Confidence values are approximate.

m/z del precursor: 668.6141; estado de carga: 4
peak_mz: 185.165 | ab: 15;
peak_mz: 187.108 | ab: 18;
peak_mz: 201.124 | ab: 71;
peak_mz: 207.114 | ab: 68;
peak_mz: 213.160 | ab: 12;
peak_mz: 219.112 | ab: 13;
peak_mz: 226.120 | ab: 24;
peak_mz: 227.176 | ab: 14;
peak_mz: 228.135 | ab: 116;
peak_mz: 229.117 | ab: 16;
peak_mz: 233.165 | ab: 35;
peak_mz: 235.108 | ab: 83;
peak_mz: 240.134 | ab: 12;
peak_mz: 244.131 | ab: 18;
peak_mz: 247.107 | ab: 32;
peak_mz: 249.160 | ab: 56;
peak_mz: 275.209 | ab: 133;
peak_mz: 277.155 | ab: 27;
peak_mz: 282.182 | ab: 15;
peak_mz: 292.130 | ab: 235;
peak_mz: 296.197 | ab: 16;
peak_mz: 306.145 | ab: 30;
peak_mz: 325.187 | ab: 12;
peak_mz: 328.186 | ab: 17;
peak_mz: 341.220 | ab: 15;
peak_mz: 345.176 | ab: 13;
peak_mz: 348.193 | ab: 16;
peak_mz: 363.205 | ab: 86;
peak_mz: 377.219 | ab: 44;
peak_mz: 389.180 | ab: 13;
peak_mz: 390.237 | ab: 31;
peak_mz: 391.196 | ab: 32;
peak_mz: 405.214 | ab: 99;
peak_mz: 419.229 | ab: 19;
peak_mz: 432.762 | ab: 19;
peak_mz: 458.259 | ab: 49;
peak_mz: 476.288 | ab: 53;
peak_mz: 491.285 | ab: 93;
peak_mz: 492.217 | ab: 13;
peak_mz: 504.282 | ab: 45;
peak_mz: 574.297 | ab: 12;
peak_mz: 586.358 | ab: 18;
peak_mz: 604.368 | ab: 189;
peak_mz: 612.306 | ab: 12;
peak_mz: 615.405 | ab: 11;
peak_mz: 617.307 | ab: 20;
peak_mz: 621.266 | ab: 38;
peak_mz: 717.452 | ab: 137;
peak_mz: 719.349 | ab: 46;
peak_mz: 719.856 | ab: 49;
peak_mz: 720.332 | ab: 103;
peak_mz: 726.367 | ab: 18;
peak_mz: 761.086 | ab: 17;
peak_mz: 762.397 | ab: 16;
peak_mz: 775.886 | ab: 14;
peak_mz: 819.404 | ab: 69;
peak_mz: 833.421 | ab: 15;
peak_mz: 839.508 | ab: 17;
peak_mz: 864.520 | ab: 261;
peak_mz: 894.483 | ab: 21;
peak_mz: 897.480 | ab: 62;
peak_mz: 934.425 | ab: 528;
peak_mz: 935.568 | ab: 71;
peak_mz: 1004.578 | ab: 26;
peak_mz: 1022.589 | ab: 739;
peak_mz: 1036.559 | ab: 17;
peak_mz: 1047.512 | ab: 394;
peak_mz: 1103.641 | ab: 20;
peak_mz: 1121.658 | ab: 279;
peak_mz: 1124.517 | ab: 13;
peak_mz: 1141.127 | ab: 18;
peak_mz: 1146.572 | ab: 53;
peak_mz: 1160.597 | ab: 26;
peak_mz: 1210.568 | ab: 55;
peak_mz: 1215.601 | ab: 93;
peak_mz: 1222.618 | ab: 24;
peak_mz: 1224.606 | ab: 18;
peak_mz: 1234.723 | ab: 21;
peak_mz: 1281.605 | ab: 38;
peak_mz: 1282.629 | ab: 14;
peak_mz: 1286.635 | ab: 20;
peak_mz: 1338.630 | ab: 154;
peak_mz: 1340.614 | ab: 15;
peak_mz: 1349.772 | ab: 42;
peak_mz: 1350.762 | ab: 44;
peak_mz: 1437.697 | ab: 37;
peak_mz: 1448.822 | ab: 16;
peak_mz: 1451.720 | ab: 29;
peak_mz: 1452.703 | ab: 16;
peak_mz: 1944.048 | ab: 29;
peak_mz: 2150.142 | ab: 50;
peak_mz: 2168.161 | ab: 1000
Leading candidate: VGAYLPGAHEEVVDIVSAFILTDKK
Match probability: 99%
Other candidates: n/a
Modified residues: none
Molecular formula: C123H195N29O37
Mass error: +0.2 ppm
Matched intensity: 69%
Bond coverage: 15 of 24
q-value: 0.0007
Protein match: Major vault protein (mvp, Q6P3L0)
Protein positions: 205-229
Taxon: Danio rerio
Measured neutral mass: 2670.427 Da
Residues whose order the peaks leave open: V1-A3, P6-V12
Ion assignments: internal-IV-CO 185.165 | y3-NH3++ 187.108 | internal-EV-CO 201.124 | internal-AY-CO 207.114 | internal-IV 213.160 | internal-AF 219.112 | internal-PGA 226.120 | internal-IL 227.176 | b3 228.135 | internal-EV 229.117 | internal-AY 235.108 | internal-DK 244.131 | internal-YL-CO 249.160 | y2 275.209 | internal-YL 277.155 | internal-GAY 292.130 | internal-SAF 306.145 | internal-EVV 328.186 | internal-TDK 345.176 | internal-AYL 348.193 | a4 363.205 | y3 390.237 | b4 391.196 | internal-GAYL 405.214 | internal-SAFI 419.229 | y7++ 432.762 | internal-LTDK 458.259 | a5 476.288 | y4 491.285 | internal-PGAHE 492.217 | b5 504.282 | y5-H2O 586.358 | y5 604.368 | b12++ 612.306 | internal-PGAHEE 621.266 | y6 717.452 | b14++ 719.349 | b14++ iso1 719.856 | y21+++ 761.086 | b15++ 775.886 | y7 864.520 | y16-H2O++ 894.483 | y8 935.568 | y9-H2O 1004.578 | y9 1022.589 | y10-H2O 1103.641 | y10 1121.658 | y21++ 1141.127 | y11 1234.723 | y12 1349.772 | b14 1437.697 | y13 1448.822 | y20-H2O 2150.142 | y20 2168.161

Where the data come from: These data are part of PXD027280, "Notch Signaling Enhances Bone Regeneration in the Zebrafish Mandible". Source species: Danio rerio. Recorded for this sample: material: regenerating mandible tissue. Protease used: trypsin. The mass spectrometer used for acquisition was Q Exactive HF. Charge deconvolution was applied to those fragments whose charge was readable.